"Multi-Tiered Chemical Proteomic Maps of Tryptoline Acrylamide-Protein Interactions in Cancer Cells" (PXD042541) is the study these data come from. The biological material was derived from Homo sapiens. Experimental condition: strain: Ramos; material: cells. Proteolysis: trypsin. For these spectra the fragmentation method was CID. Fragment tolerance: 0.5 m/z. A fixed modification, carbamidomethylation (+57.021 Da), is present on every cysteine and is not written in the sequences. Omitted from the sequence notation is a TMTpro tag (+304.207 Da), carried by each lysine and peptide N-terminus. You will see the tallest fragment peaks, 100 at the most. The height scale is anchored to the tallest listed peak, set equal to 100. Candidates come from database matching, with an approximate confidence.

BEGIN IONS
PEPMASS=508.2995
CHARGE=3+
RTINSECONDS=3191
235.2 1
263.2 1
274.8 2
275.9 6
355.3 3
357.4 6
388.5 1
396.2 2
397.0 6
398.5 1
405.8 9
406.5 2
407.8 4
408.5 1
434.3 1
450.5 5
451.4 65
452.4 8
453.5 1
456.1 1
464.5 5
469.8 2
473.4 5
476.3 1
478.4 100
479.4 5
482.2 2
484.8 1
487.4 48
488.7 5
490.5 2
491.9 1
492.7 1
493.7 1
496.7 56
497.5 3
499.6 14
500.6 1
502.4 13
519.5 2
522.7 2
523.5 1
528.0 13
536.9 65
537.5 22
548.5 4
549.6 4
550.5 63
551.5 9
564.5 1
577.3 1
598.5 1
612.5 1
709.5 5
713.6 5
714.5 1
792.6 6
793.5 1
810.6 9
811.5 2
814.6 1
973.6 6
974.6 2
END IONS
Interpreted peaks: 275.9 -> y2++, 357.4 -> y3++, 405.8 -> b4++, 407.8 -> y4++, 451.4 -> y1, 452.4 -> y1 iso1, 478.4 -> b5-H2O++, 487.4 -> b5++, 502.4 -> parent-H2O+++, 528.0 -> b6-H2O++, 536.9 -> b6++, 550.5 -> y2, 551.5 -> y2 iso1, 709.5 -> b3, 713.6 -> y3, 714.5 -> y3 iso1, 792.6 -> b4-H2O, 810.6 -> b4, 811.5 -> b4 iso1, 814.6 -> y4, 973.6 -> b5, 974.6 -> b5 iso1
Peptide: EFQTYVK 99%
PTMs: only the fixed ones | Chemical formula: C59[13C]14H113N11[15N]4O19 | Cleavages seen: 4 of 6 | Protein match: AP-3 complex subunit beta-1 (AP3B1, O00203) | Observed mass: 1521.877 Da | Residues whose order the peaks leave open: E1-Q3